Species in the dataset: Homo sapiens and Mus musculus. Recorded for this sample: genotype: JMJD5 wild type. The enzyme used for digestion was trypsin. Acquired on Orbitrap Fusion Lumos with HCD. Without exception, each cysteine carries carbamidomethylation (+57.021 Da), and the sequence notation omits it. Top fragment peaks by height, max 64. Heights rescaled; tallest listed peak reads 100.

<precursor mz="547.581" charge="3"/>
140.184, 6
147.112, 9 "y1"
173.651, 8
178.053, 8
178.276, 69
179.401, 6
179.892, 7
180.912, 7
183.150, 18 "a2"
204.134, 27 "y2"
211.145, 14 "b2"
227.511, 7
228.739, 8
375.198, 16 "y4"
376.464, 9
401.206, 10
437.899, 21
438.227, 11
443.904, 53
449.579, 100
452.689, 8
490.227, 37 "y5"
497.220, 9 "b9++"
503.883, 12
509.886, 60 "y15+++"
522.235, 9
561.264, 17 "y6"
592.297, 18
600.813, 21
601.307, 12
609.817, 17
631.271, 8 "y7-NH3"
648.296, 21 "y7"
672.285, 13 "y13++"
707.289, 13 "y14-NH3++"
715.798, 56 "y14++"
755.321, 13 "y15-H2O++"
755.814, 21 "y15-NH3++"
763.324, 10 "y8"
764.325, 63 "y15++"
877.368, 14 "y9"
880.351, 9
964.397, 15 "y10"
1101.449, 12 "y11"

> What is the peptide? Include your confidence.
LPSNQHSNDSAN[+0.9840]GNGK 95%